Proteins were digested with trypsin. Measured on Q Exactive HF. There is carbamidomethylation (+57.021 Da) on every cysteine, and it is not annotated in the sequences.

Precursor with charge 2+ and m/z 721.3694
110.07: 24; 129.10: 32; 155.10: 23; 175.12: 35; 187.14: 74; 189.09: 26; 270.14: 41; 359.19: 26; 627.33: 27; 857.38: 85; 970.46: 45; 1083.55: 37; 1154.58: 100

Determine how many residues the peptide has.
Peptide length = 13 residues.

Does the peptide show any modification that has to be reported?
No, nothing to report.

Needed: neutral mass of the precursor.
1440.724 Da. Working: subtract the proton mass 1.00728 from the m/z, then multiply by 2.

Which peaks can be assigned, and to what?
175.12 is y(1), 627.33 is y(5), 857.38 is y(7), 970.46 is y(8), 1083.55 is y(9), 1154.58 is y(10), 189.09 is b(2), 359.19 is b(4), 270.14 is b(3)-H2O, 110.07 is H immonium

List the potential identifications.
1. STVALIDDHESVR, probability 99%